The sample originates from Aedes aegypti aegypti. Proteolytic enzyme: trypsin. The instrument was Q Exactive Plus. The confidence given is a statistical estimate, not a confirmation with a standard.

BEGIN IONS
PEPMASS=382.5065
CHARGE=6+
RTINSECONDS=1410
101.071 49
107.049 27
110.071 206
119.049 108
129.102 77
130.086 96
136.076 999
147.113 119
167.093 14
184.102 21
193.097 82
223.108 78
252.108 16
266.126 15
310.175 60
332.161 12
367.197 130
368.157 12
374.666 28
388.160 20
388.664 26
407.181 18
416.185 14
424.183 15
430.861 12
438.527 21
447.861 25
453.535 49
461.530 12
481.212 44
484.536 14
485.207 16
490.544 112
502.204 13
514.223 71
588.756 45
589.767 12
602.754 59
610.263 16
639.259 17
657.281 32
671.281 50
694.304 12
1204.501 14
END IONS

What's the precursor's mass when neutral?
Applying (m/z − 1.00728) × 6 yields 2288.995 Da.

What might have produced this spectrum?
SYHNHHAYGHHQAYGYGYK (firm, 99%)

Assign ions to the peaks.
{"136.076": "immonium Y", "110.071": "immonium H", "367.197": "y3+", "147.113": "y1+", "490.544": "b12+++", "130.086": "y1-NH3+", "223.108": "a2+", "129.102": "y1-H2O+", "514.223": "b13+++", "310.175": "y2+", "602.754": "b10++", "671.281": "b11++", "101.071": "immonium Q", "388.664": "b6++", "447.861": "b11+++", "184.102": "y3++", "388.160": "b3+", "639.259": "b5+", "252.108": "int(HN)", "424.183": "b7++", "266.126": "int(HQ)", "1204.501": "b10+", "502.204": "b4+"}

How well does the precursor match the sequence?
Calculated m/z: 382.5054; error: +2.8 ppm.

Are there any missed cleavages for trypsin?
Missed sites: 0.

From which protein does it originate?
Uncharacterized protein (110678128, A0A6I8U5S9), residues 136 to 154.

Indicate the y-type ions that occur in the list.
y1, y2 and y3.